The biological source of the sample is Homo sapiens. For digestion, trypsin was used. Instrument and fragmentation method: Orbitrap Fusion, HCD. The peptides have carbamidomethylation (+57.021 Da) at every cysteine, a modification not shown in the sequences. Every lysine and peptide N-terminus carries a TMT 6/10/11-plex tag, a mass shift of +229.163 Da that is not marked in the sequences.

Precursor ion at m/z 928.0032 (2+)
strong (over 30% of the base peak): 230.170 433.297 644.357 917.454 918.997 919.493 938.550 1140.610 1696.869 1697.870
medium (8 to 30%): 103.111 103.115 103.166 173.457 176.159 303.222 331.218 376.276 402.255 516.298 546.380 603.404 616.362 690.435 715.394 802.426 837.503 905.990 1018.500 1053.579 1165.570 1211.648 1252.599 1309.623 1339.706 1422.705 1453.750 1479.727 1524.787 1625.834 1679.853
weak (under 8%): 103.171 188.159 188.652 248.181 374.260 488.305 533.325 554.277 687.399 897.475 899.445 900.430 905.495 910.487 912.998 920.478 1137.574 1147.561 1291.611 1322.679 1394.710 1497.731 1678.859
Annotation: 376.28: y1+ | 433.30: y2+ | 546.38: y3+ | 603.40: y4+ | 690.44: y5+ | 837.50: y6+ | 938.55: y7+ | 1053.58: y8+ | 1140.61: y9+ | 1211.65: y10+ | 1339.71: y11+ | 1453.75: y12+ | 1524.79: y13+ | 331.22: b1+ | 402.26: b2+ | 516.30: b3+ | 644.36: b4+ | 715.39: b5+ | 802.43: b6+ | 917.45: b7+ | 1018.50: b8+ | 1165.57: b9+ | 1252.60: b10+ | 1309.62: b11+ | 1422.71: b12+ | 1479.73: b13+ | 1322.68: y11-NH3+ | 899.45: b7-H2O+ | 900.43: b7-NH3+ | 1147.56: b9-H2O+ | 1291.61: b11-H2O+ | 303.22: a1+ | 374.26: a2+ | 488.31: a3+ | 616.36: a4+ | 687.40: a5+ | 1137.57: a9+ | 1394.71: a12+ | 919.00: prec-H2O++ | 919.49: prec-NH3++ | 230.17: cleaved tag
Best hit: TANQASDTFSGIGK
Confidence: 99%
Not ruled out: none in contention
Chemical formula: C74[13C]8H133N19[15N]2O27
Monoisotopic mass: 1853.9889 Da
Precursor mass error: +1.6 ppm
Bond coverage: 13 of 13
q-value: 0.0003